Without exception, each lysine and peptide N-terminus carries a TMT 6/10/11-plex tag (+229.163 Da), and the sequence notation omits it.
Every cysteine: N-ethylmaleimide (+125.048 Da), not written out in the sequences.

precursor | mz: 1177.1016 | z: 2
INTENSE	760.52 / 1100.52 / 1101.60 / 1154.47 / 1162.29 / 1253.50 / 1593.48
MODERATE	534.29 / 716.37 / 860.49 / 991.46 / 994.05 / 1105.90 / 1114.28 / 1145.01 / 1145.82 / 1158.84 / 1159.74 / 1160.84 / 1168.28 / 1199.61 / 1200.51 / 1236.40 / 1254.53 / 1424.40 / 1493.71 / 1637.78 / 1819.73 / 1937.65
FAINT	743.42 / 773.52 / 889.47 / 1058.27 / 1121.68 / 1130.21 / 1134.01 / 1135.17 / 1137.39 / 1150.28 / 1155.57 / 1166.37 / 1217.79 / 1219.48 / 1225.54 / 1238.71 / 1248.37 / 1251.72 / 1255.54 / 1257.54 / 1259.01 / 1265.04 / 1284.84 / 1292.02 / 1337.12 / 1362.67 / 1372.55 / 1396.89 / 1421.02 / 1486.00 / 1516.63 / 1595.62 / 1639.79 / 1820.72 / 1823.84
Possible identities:
1. WNGEGSMYVPQDLLPVYR	0.99
Modified residues: only the fixed ones; Chemical formula: C105[13C]4H162N25[15N]O30S; Error: +4.7 ppm; Explained intensity: 61%; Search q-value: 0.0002; Taxon: Mus musculus; Observed mass: 2352.189 Da; Order taken from the database: G3-E4, P10-D12, P15-R18
Marked peaks: 534.29 [y4]; 716.37 [b4]; 743.42 [y6-NH3]; 760.52 [y6]; 773.52 [b5]; 860.49 [b6]; 991.46 [b7]; 1100.52 [y9]; 1101.60 [y9 iso1]; 1137.39 [b8-NH3]; 1154.47 [b8]; 1155.57 [b8 iso1]; 1168.28 [p-H2O++]; 1199.61 [y10]; 1200.51 [y10 iso1]; 1225.54 [a9]; 1236.40 [b9-NH3]; 1253.50 [b9]; 1254.53 [b9 iso1]; 1362.67 [y11]; 1493.71 [y12]; 1593.48 [b12]; 1637.78 [y14]; 1819.73 [b14]; 1820.72 [b14 iso1]; 1823.84 [y16]; 1937.65 [y17]

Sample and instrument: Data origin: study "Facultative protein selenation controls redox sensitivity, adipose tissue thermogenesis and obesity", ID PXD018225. Biological source: Mus musculus. The proteins had been digested by trypsin. Run on LTQ Orbitrap Velos, fragmented with CID. The fragment scans are low resolution (about ±0.5 m/z).